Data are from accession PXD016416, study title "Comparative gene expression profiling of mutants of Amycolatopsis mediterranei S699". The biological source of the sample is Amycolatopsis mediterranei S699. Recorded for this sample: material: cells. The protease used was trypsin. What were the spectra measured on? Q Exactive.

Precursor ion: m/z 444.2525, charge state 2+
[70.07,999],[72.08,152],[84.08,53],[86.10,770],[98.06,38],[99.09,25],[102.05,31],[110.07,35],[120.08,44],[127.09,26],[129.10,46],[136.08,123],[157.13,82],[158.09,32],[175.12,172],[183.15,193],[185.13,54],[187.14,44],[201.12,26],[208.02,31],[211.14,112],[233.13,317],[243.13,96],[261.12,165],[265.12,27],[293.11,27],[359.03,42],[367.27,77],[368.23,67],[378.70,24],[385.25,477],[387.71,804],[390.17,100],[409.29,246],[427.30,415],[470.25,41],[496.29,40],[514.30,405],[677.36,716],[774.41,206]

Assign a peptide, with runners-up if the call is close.
LPYEPIR
Conf.: 99%

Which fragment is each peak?
70.07 → immonium P
86.10 → immonium L/I
102.05 → immonium E
136.08 → immonium Y
158.09 → y1-NH3
175.12 → y1
183.15 → a2
211.14 → b2
233.13 → int. PY-CO
261.12 → int. PY
265.12 → int. YE-CO
293.11 → int. YE
368.23 → y3-NH3
378.70 → y6-H2O++
385.25 → y3
387.71 → y6++
390.17 → int. PYE
496.29 → y4-H2O
514.30 → y4
677.36 → y5
774.41 → y6

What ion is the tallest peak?
The peak at m/z 70.07 is immonium P: the immonium ion of proline.

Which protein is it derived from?
Alpha-ketoglutarate decarboxylase (kgd, A0A9R0P5B5), residues 373 to 379.